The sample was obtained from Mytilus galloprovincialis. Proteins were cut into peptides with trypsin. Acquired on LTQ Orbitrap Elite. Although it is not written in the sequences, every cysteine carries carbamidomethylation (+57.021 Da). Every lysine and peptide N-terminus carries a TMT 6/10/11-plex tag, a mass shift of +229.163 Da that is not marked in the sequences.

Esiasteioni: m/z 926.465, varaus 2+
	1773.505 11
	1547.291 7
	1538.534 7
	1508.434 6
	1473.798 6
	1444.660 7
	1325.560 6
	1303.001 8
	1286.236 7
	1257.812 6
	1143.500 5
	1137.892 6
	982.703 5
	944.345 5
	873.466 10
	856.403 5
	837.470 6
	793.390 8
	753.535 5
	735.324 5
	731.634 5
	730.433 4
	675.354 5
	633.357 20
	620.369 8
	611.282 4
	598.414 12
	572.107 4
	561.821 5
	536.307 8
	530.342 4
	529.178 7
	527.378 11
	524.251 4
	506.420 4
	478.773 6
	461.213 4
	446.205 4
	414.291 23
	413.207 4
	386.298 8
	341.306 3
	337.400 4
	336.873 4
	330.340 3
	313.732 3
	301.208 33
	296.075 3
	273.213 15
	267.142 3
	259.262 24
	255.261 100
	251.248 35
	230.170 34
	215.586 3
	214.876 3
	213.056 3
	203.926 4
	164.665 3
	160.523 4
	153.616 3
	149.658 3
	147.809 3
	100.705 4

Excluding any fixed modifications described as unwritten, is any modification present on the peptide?
No, none to report.

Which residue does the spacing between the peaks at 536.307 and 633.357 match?
The interval measures 97.050 and matches proline (P), residue mass 97.053.

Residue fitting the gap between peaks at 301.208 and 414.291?
They sit 113.083 apart, and that matches leucine or isoleucine (L/I) (residue mass 113.084).

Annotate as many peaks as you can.
536.31  y2
633.36  y3
793.39  y4
1325.56  y9
301.21  b1
414.29  b2
527.38  b3
598.41  b4
873.47  b6
273.21  a1
386.30  a2
230.17  intact tag

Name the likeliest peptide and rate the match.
{"AIIACDGECPCK": "99%"}